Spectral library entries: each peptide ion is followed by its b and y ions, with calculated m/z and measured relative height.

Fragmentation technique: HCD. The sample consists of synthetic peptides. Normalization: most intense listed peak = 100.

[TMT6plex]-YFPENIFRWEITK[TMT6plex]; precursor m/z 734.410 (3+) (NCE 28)
376.2757  32 <y1>;
393.2336  48 <b1>;
477.3234  34 <y2>;
531.3189  5 <y6++>;
540.3019  50 <b2>;
590.4075  43 <y3>;
604.8531  5 <y7++>;
648.8505  39 <b8++>;
661.3951  6 <y8++>;
718.4166  65 <y9++>;
719.4501  29 <y4>;
741.8902  6 <b9++>;
766.3973  34 <b4>;
782.9379  4 <y10++>;
806.4115  38 <b10++>;
831.4643  90 <y11++>;
862.9536  6 <b11++>;
880.4402  33 <b5>;
904.9985  75 <y12++>;
905.5294  100 <y5>;
913.4774  10 <b12++>;
993.5243  23 <b6>;
1140.5928  7 <b7>;
1611.8157  2 <b10>;
1661.9213  2 <y11>

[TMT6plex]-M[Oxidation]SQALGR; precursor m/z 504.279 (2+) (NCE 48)
175.1190  100 <y1>;
232.1404  15 <y2>;
345.2245  10 <y3>;
377.2056  4 <b1>;
416.2616  9 <y4>;
544.3202  51 <y5>;
592.2962  10 <b3>;
631.3522  51 <y6>;
663.3333  4 <b4>

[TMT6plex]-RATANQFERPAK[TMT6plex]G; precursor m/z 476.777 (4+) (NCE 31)
193.6393  6 <b1++>;
229.1579  3 <b2++>;
279.6817  6 <b3++>;
301.1972  27 <y4++>;
315.2003  4 <b4++>;
372.2217  14 <b5++>;
379.2477  23 <y5++>;
425.9051  16 <y9+++>;
433.2972  19 <y2>;
435.2405  100 <b9+++>;
436.2510  44 <b6++>;
443.7690  28 <y6++>;
491.2704  3 <b11+++>;
504.3343  10 <y3>;
509.7852  24 <b7++>;
517.3032  43 <y7++>;
574.3065  20 <b8++>;
581.3325  20 <y8++>;
601.3871  48 <y4>;
629.3932  2 <b4>;
638.3540  13 <y9++>;
652.3571  2 <b9++>;
673.8726  6 <y10++>;
724.3964  4 <y11++>;
759.9149  2 <y12++>

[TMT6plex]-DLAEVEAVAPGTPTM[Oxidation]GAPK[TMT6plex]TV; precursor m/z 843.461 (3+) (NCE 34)
337.2259  1 <y4++>;
345.1971  11 <b1>;
458.2812  7 <b2>;
474.7729  3 <y7++>;
525.2968  3 <y8++>;
529.3184  16 <b3>;
573.8231  32 <y9++>;
576.3918  3 <y3>;
624.3470  5 <y10++>;
658.3609  66 <b4>;
673.4446  97 <y4>;
701.3841  39 <y12++>;
736.9026  5 <y13++>;
744.4817  10 <y5>;
757.4293  48 <b5>;
801.5032  27 <y6>;
886.4719  58 <b6>;
948.5386  7 <y7>;
957.5090  100 <b7>;
1049.5863  5 <y8>;
1056.5775  48 <b8>;
1127.6146  46 <b9>;
1146.6390  20 <y9>;
1247.6866  2 <y10>;
1304.7081  2 <y11>;
1401.7609  13 <y12>

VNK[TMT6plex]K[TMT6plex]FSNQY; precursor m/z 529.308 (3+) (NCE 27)
182.0812  29 <y1>;
286.1919  11 <b3++>;
310.1397  10 <y2>;
464.8208  57 <b4++>;
538.3550  81 <b5++>;
581.8711  71 <b6++>;
638.8925  100 <b7++>;
686.9031  8 <y7++>;
702.9218  56 <b8++>;
743.9246  9 <y8++>

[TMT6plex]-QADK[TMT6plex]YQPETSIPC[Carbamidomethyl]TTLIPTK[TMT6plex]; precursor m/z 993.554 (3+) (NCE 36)
287.6917  1 <y3++>;
358.2288  4 <b1>;
376.2757  12 <y1>;
429.2659  2 <b2>;
451.2790  2 <b4++>;
477.3234  4 <y2>;
532.8107  4 <b5++>;
544.2928  12 <b3>;
574.3762  100 <y3>;
596.8400  26 <b6++>;
645.3663  1 <b7++>;
687.4603  16 <y4>;
709.8876  12 <b8++>;
760.4115  14 <b9++>;
800.5443  5 <y5>;
803.9275  30 <b10++>;
860.4695  13 <b11++>;
901.5920  6 <y6>;
989.0112  1 <b13++>;
1002.6396  3 <y7>;
1064.6140  5 <b5>;
1162.6703  2 <y8>;
1192.6726  15 <b6>;
1259.7230  16 <y9>;
1418.7679  1 <b8>;
1519.8157  1 <b9>;
1606.8477  3 <b10>;
1719.9318  3 <b11>